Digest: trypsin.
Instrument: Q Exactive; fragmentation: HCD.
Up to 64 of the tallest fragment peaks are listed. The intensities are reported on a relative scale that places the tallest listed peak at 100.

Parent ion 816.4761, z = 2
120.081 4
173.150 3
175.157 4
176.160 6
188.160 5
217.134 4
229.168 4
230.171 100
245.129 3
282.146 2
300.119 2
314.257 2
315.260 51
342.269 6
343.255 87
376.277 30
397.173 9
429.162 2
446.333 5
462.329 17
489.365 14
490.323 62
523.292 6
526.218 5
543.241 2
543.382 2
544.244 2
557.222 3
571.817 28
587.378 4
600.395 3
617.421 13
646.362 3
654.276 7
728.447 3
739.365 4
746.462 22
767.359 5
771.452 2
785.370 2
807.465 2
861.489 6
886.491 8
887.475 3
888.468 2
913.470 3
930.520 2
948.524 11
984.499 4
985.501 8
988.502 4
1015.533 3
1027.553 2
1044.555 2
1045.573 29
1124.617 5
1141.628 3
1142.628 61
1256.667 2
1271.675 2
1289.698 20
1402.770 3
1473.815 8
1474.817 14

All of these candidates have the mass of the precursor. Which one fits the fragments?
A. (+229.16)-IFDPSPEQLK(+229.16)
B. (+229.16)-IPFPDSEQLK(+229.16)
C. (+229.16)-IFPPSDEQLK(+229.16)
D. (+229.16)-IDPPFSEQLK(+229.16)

C fits best. Counting the matched b and y ions gives 12 for A, 13 for B, 17 for C and 9 for D.

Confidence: confident
Explained peaks:
mz,ion
376.277,y1
489.365,y2
617.421,y3
746.462,y4
861.489,y5
948.524,y6
1045.573,y7
523.292,y7²⁺
1142.628,y8
571.817,y8²⁺
1289.698,y9
343.255,b1
490.323,b2
587.378,b3
886.491,b6
1015.533,b7
1256.667,b9
600.395,y3-NH3
728.447,y4-H2O
930.520,y6-H2O
1027.553,y7-H2O
1124.617,y8-H2O
1271.675,y9-H2O
315.260,a1
462.329,a2
807.465,prec-H2O²⁺
217.134,FP-CO internal
245.129,FP internal
282.146,PPS internal
300.119,PSD internal
397.173,PPSD internal
429.162,PSDE internal
526.218,PPSDE internal
557.222,PSDEQ internal
654.276,PPSDEQ internal
120.081,immonium F
230.171,whole tag